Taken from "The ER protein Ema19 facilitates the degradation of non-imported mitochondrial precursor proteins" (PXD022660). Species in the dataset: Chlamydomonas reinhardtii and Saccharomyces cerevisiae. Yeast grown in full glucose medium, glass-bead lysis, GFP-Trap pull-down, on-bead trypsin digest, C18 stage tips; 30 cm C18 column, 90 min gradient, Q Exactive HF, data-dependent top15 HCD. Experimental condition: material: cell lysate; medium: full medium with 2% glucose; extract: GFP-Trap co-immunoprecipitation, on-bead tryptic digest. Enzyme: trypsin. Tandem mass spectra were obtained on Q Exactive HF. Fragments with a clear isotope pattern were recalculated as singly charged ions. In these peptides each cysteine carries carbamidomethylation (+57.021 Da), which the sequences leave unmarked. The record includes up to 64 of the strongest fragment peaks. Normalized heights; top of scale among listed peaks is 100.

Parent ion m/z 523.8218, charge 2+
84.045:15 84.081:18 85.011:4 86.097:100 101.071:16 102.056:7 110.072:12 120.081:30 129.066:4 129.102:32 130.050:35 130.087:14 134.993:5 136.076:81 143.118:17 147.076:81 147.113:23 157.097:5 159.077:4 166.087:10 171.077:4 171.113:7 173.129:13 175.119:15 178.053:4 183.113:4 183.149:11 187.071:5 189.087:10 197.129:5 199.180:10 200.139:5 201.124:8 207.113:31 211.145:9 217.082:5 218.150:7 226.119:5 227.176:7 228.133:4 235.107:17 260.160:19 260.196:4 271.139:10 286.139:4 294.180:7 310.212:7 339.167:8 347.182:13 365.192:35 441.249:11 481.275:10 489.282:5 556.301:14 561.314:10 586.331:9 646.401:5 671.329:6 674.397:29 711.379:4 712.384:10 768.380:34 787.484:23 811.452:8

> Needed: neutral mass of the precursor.
Multiplying (m/z − 1.00728) by 2 gives a neutral mass of 1045.629 Da.

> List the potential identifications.
1) NIHPVIIIQ 0.99

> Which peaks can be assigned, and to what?
86.097 = immonium L/I | 147.076 = y1 | 365.192 = b3 | 130.050 = y1-NH3 | 674.397 = b6 | 787.484 = b7 | 260.160 = y2 | 101.071 = immonium Q | 84.045 = immonium Q-NH3 | 347.182 = b3-H2O | 110.072 = immonium H | 561.314 = b5 | 310.212 = PVI internal | 646.401 = a6 | 200.139 = a2 | 228.133 = b2 | 129.066 = y1-H2O

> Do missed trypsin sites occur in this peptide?
No site was missed.

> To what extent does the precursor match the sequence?
That is an error of +0.6 ppm, since the calculated m/z is 523.8215.

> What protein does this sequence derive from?
T-complex protein 1 subunit gamma (CCT3, P39077, Saccharomyces cerevisiae), residues 115 to 123.

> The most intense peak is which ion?
m/z 86.097 is immonium L/I: the immonium ion of leucine or isoleucine.